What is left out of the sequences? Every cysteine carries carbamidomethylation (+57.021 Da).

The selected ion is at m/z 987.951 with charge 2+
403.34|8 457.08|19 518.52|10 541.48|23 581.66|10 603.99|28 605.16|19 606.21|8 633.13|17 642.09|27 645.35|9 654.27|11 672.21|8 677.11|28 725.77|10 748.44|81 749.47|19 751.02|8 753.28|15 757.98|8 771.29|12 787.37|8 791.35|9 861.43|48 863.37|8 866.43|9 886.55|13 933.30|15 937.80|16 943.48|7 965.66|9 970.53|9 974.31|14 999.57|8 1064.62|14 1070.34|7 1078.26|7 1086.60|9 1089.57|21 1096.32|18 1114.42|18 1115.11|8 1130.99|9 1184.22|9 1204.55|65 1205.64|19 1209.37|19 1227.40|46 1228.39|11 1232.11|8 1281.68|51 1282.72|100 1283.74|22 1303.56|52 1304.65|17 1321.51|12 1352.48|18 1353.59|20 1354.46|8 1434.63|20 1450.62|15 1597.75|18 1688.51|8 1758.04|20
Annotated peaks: 403.34 y3 +DLR; 633.13 y5 +DD; 748.44 y6 +D; 861.43 y7 +I; 974.31 y8 +L; 1089.57 y9 +D; 1204.55 y10 +D; 1303.56 y11 +V; 1450.62 y12 +F; 725.77 y12++; 1597.75 y13 +F; 672.21 b5; 771.29 b6 +V; 886.55 b7 +D; 1114.42 b9 +DL; 1227.40 b10 +I; 654.27 b5-H2O; 753.28 b6-H2O; 749.47 y6 isotope; 1205.64 y10 isotope; 1228.39 b10 isotope; 1304.65 y11 isotope
Interpretation: FTEFFVDDLIDDDDLR
Confidence in the match: 99%
Formula: C89H127N19O32
Calculated mass: 1973.8895 Da
Bonds covered: 10 of 15
Observed mass: 1973.887 Da

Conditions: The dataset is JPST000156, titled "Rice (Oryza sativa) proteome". This sample is of Oryza sativa origin. The sample: material: undifferentiated cultured cells; extract: tryptic digest. The protease used was trypsin. The data come from LTQ Orbitrap. Expect fragment mass errors of up to 0.5 m/z.